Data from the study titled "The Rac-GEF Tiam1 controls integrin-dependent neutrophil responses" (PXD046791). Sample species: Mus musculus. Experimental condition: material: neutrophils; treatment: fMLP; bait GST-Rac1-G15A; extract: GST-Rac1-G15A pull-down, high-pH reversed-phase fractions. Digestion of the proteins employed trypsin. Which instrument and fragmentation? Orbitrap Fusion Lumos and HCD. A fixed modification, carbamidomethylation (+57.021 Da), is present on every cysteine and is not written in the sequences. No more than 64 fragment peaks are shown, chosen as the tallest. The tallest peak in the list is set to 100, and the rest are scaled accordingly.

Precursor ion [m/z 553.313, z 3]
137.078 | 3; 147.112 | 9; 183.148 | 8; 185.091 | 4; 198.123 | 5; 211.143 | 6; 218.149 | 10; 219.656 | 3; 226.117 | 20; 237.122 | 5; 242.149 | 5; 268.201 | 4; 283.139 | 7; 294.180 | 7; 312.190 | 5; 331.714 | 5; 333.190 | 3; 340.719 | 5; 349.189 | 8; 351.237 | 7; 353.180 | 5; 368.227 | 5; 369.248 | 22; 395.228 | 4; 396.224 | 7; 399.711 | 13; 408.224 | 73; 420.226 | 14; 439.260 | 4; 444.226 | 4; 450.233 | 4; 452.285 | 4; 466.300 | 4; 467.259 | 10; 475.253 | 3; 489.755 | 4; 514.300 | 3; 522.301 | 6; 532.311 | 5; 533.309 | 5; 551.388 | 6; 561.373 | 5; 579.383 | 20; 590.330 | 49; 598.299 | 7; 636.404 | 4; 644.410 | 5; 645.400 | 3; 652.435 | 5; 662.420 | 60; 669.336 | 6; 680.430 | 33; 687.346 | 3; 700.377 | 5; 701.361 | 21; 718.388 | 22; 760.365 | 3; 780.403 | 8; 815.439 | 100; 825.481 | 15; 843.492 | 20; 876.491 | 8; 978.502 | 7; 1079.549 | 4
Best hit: [Delta:H(2)C(2)]-KLTPITYPQGLAMAK
Reliability: 0.90
Explained intensity: 86%
Bond coverage: 13 of 14
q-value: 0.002
Order not fixed by the main ion series: K1-L2
Annotation: 147.11 (y1); 183.15 (internal PI-CO); 198.12 (internal PQ-CO); 211.14 (internal PI); 218.15 (y2); 226.12 (internal PQ); 242.15 (internal GLA); 268.20 (b2); 283.14 (internal PQG); 294.18 (internal LTP-H2O); 312.19 (internal LTP); 331.71 (b6-H2O++); 340.72 (b6++); 349.19 (y3); 351.24 (b3-H2O); 369.25 (b3); 396.22 (internal PQGL); 399.71 (y8-NH3++); 408.22 (y8++); 420.23 (y4); 466.30 (b4); 467.26 (internal PQGLA); 475.25 (internal PITY); 489.76 (y9++); 533.31 (y5); 551.39 (a5); 561.37 (b5-H2O); 579.38 (b5); 590.33 (y6); 598.30 (internal PQGLAM); 652.44 (a6); 662.42 (b6-H2O); 680.43 (b6); 701.36 (y7-NH3); 718.39 (y7); 815.44 (y8); 825.48 (b7-H2O); 843.49 (b7); 978.50 (y9); 1079.55 (y10)